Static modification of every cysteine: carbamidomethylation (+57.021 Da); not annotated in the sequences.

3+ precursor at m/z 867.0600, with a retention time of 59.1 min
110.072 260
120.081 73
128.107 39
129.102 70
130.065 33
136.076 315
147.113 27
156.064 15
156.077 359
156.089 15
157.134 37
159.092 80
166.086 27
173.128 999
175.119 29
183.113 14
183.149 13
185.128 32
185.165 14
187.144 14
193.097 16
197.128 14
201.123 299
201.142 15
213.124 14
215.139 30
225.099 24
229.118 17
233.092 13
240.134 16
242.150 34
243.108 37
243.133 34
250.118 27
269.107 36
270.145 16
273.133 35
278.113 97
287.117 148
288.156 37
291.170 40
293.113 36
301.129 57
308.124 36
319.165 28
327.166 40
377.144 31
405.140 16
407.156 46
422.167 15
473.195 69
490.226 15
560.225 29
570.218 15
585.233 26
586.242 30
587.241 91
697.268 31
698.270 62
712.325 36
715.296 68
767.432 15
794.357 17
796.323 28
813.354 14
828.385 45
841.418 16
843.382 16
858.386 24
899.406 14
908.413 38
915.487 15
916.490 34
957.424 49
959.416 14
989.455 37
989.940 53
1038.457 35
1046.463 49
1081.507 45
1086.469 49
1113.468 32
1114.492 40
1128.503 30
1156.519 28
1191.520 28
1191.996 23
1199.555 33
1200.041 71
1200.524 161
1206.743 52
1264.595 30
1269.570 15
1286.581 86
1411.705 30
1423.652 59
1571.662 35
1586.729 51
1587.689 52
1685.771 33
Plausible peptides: {"SLSGYNYEVYHSLEEIQNWMH": "99%"}
Mods: none
Molecular formula: C117H163N29O37S
Share of listed intensity explained: 73%
Backbone bonds with an ion: 17 of 20
Protein match: Carboxypeptidase A6 (CPA6, Q8N4T0)
Taxon: Homo sapiens
Measured neutral mass: 2598.158 Da
Annotated peaks: {"y(1)": 156.08, "y(2)": 287.12, "y(3)": 473.20, "y(4)": 587.24, "y(5)": 715.30, "y(6)": 828.39, "y(7)": 957.42, "y(8)": 1086.47, "y(9)": 1199.56, "y(10)": 1286.58, "y(11)": 1423.65, "y(11)++": 712.33, "y(12)": 1586.73, "y(13)": 1685.77, "y(13)++": 843.38, "y(15)++": 989.46, "y(16)++": 1046.46, "y(18)++": 1156.52, "y(19)++": 1200.04, "b(2)": 201.12, "b(3)": 288.16, "y(2)-H2O": 269.11, "y(4)-NH3": 570.22, "y(5)-NH3": 698.27, "y(10)-NH3": 1269.57, "y(14)-NH3++": 899.41, "y(19)-NH3++": 1191.52, "b(2)-H2O": 183.11, "b(3)-H2O": 270.15, "b(4)-H2O": 327.17, "b(5)-H2O": 490.23, "b(14)-NH3++": 813.35, "a(2)": 173.13, "LE-CO internal": 215.14, "HS internal": 225.10, "EV internal": 229.12, "IQ internal": 242.15, "QN internal": 243.11, "LE internal": 243.13, "YN-CO internal": 250.12, "YH-CO internal": 273.13, "YN internal": 278.11, "YE internal": 293.11, "YH internal": 301.13, "SGY internal": 308.12, "NYE internal": 407.16, "SGYN internal": 422.17, "QNWM internal": 560.23, "Imm-H": 110.07, "Imm-Y": 136.08, "Imm-W": 159.09}

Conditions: Sample: Homo sapiens. The technique used to fragment the peptides was HCD.